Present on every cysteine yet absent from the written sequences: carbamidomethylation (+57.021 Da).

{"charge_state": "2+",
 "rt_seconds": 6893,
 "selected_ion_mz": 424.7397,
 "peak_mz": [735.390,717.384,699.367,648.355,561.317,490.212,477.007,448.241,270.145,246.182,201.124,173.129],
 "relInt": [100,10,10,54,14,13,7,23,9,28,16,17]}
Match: ISSISDVK
Estimated probability: 0.99
Not ruled out: nothing close
PTMs: none
Formula: C36H65N9O14
Monoisotopic mass: 847.4651 Da
Precursor mass error: -0.3 ppm
Share of listed intensity explained: 86%
Bond coverage: 4 of 7
Order not shown by the fragments: S3-I4, S5-D6, V7-K8
Marked peaks: a2 (173.129), b2 (201.124), y2 (246.182), b3-H2O (270.145), y4 (448.241), y6 (648.355), y7-H2O (717.384), y7 (735.390)

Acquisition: The sample was prepared from Rattus norvegicus. Proteins were proteolysed with trypsin. Recorded with HCD fragmentation (instrument: Orbitrap Exploris 480).